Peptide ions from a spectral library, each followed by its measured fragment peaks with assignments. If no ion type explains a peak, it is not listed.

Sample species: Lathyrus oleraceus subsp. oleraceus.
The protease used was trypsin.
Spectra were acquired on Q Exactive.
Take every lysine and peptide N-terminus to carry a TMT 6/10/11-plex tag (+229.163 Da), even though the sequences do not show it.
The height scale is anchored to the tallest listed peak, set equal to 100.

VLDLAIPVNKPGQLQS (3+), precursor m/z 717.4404
155.081 3 internal PG
169.133 14 internal PV-CO
186.087 4 internal GQ
197.128 8 internal PV
214.155 2 internal QL-CO
216.098 8 y2-H2O
217.082 6 y2-NH3
230.170 83 whole tag
234.108 3 y2
242.150 5 internal QL
283.140 38 internal PGQ
301.243 11 a1
311.171 5 internal PVN
329.238 20 b1
396.224 9 internal PGQL
442.322 10 b2
444.312 3 internal NK-CO
472.308 13 internal NK
524.282 5 internal PGQLQ
557.349 95 b3
571.377 3 internal VNK
612.298 2 y6-NH3
629.325 11 y6
642.439 5 a4
668.429 26 internal PVNK
670.433 65 b4
713.475 10 a5
741.470 100 b5
822.502 3 internal PVNKPG
826.560 5 a6
854.555 22 b6
986.582 3 y7
1100.625 4 y8
1296.750 3 y10
1493.978 5 a10
1521.977 4 b10
Reliability: confident, 99%

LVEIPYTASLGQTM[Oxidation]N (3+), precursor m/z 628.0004
133.061 6 y1
136.076 3 imm. Y
145.097 2 internal TA-CO
173.092 2 internal TA
173.128 3 internal SL-CO
201.123 2 internal SL
216.098 5 y2-CH4SO
230.170 14 whole tag
231.080 2 internal TM[Oxidation]-H2O
233.128 12 internal PY-CO
242.114 3 internal TAS-H2O
249.090 7 internal TM[Oxidation]
260.124 1 internal TAS
261.123 6 internal PY
263.070 2 y2-NH3
265.118 2 internal YT
269.124 4 internal GQT-H2O
280.096 7 y2
287.135 3 internal GQT
315.259 7 a1
317.145 3 y3-CH4SO
343.254 17 b1
344.160 13 internal PYT-H2O
362.171 3 internal PYT
363.133 1 y3-H2O
381.143 5 y3
414.326 3 a2
442.323 19 b2
502.228 2 y5-CH4SO
543.370 13 a3
571.365 100 b3
656.454 10 a4
684.449 68 b4
781.502 2 b5
916.568 2 a6
944.564 5 b6
Reliability: confident, 99%

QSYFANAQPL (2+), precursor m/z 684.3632
120.081 22 imm. F
132.102 3 y1
136.076 7 imm. Y
158.092 4 internal AN-CO
186.087 10 internal AN
191.118 2 internal FA-CO
200.103 3 internal AQ
219.113 2 internal FA
229.155 100 y2
230.170 29 whole tag
251.102 1 internal SY
257.124 3 internal ANA
330.233 10 a1
333.155 2 internal FAN
339.202 4 y3-H2O
358.228 27 b1
417.266 7 a2
427.251 7 b2-H2O
445.261 40 b2
580.329 28 a3
590.313 11 b3-H2O
608.324 69 b3
727.397 24 a4
737.380 1 b4-H2O
755.392 69 b4
798.435 6 a5
826.429 45 b5
912.478 10 a6
940.472 46 b6
983.513 2 a7
1011.510 17 b7
1111.571 1 a8
1139.568 2 b8
Reliability: confident, 99%

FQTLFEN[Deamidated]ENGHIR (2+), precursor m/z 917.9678
110.072 44 imm. H
120.081 8 imm. F
158.092 5 y1-NH3
167.093 7 internal GH-CO
175.119 33 y1
195.088 10 internal GH
223.155 7 internal HI-CO
230.170 100 whole tag
251.150 5 internal HI
288.203 7 y2
308.172 5 internal GHI
309.131 7 internal NGH
349.243 26 a1
377.238 38 b1
408.235 7 y3-NH3
425.261 5 y3
438.173 11 internal ENGH
465.256 5 y4-NH3
477.302 9 a2
482.283 7 y4
505.297 36 b2
578.350 13 a3
579.300 10 y5-NH3
588.334 5 b3-H2O
596.326 21 y5
606.345 32 b3
691.434 10 a4
707.360 8 y6-H2O
708.343 10 y6-NH3
719.430 25 b4
725.369 86 y6
823.371 10 y7-NH3
840.395 26 y7
866.497 18 b5
995.540 15 b6
1110.565 16 b7
1116.510 5 y9
1229.589 5 y10
1330.646 6 y11
1410.679 5 b10
Reliability: confident, 99%

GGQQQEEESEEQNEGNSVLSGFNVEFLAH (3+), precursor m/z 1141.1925
110.072 35 imm. H
120.081 27 imm. F
156.077 94 y1
199.071 16 internal ES-H2O
209.103 12 y2-H2O
214.119 13 internal NV
217.082 12 internal ES
226.082 19 internal NE-H2O
227.113 55 y2
229.118 8 internal VE
230.170 43 whole tag
240.098 18 internal QE-H2O
244.093 16 internal NE
258.109 11 internal QE
262.118 12 internal FN
277.118 9 internal EF
287.192 15 b1
319.139 9 internal GFN
328.114 12 internal EES-H2O
340.198 17 y3
343.160 11 internal NVE
344.213 17 b2
346.124 8 internal EES
406.172 13 internal SGFN
444.276 22 a3
472.272 58 b3
487.266 18 y4
572.335 25 a4
600.330 81 b4
616.313 12 y5
700.393 22 a5
728.388 77 b5
829.434 34 a6
840.408 8 b6-NH3
857.432 100 b6
958.479 22 y8-H2O
986.475 72 b7
1087.522 21 a8
1115.516 54 b8
1120.545 10 y10
1202.550 21 b9
1303.594 12 a10
1331.592 20 b10
1460.635 21 b11
Reliability: confident, 99%